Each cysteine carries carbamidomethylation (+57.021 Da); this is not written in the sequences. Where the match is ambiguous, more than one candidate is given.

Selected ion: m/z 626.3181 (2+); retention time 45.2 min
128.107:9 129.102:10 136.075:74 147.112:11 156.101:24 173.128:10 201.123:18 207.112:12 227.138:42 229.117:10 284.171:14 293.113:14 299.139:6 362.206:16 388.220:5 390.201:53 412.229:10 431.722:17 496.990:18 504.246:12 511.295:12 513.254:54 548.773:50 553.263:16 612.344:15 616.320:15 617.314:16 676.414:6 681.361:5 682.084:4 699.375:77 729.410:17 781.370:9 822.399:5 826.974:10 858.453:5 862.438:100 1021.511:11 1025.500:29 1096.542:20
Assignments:
ion	m/z
a1	128.107
y1-H2O	129.102
imm. Y	136.075
y1	147.112
b1	156.101
TV-CO internal	173.128
TV internal	201.123
b2	227.138
y2	284.171
a3	362.206
b3	390.201
y3	412.229
y7(2+)	431.722
y8-H2O(2+)	504.246
y4	511.295
y8(2+)	513.254
y9(2+)	548.773
b4	553.263
y5	612.344
parent-H2O(2+)	617.314
y6-H2O	681.361
y6	699.375
b7-H2O	822.399
y7	862.438
y8	1025.500
y9	1096.542
Peptide call: [Acetyl]-LAYYSTVQHK
Reliability: 99%
Next best: none close
PTMs: acetylation on the N-terminus | Error: -6.3 ppm | Share of listed intensity explained: 84%

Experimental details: Species of origin: Homo sapiens. The protease used was trypsin. Fragmented by HCD.